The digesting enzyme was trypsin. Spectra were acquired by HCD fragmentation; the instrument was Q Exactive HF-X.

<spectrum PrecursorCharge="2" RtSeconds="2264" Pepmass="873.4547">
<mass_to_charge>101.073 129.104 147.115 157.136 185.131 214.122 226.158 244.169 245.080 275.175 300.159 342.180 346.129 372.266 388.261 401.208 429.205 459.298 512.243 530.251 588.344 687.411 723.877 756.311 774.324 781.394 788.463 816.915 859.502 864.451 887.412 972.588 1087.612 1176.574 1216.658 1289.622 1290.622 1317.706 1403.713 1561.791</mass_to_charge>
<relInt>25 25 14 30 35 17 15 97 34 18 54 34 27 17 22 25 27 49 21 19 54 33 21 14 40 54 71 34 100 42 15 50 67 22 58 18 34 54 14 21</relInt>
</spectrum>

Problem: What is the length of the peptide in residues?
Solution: The peptide has 16 residues.

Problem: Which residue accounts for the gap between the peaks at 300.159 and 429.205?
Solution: Subtraction gives 129.046, which matches the residue mass of glutamate (E) (129.043).

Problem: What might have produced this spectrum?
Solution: LADETEDLATVESKPK [99%]

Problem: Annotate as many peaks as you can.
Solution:
129.104 y1-H2O
147.115 y1
157.136 a2
185.131 b2
226.158 y2-H2O
244.169 y2
245.080 int. DE
300.159 b3
346.129 int. DET
372.266 y3
401.208 a4
429.205 b4
459.298 y4
512.243 b5-H2O
530.251 b5
588.344 y5
687.411 y6
723.877 y13^2
756.311 b7-H2O
774.324 b7
781.394 y14^2
788.463 y7
816.915 y15^2
859.502 y8
864.451 precursor-H2O^2
887.412 b8
972.588 y9
1087.612 y10
1216.658 y11
1317.706 y12
1561.791 y14